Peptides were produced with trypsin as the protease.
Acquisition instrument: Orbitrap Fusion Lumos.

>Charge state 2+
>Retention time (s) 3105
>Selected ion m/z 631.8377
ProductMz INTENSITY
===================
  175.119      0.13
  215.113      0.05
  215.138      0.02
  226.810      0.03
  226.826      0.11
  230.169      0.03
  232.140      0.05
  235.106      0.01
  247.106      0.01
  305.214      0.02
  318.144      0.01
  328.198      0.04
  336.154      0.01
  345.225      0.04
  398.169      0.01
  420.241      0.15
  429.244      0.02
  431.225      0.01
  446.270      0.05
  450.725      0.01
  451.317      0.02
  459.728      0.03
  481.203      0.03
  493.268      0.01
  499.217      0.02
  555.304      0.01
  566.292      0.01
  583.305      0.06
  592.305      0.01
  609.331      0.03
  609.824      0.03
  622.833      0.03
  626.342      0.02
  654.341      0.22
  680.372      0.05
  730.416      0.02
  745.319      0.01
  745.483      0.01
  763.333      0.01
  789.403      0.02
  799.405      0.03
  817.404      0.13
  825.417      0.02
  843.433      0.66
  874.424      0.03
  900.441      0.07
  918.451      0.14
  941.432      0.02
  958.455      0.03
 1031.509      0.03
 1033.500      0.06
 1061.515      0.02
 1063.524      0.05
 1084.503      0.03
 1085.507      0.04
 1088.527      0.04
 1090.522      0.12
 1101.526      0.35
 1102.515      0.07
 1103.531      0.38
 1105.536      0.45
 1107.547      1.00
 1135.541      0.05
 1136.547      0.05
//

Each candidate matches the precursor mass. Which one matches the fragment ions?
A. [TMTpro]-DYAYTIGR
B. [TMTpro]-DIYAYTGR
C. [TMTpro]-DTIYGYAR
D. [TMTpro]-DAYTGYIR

A fits best.

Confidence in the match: near certain
Assignments:
  175.119 y1
  215.113 y2-NH3
  232.140 y2
  305.214 tag ion
  318.144 internal AYT-H2O
  328.198 y3-NH3
  336.154 internal AYT
  345.225 y3
  398.169 internal YAY
  420.241 b1
  429.244 y4-NH3
  446.270 y4
  499.217 internal YAYT
  555.304 a2
  583.305 b2
  592.305 y5-NH3
  609.331 y5
  622.833 prec-H2O++
  626.342 a3
  654.341 b3
  680.372 y6
  789.403 a4
  817.404 b4
  825.417 y7-H2O
  843.433 y7
  900.441 b5-H2O
  918.451 b5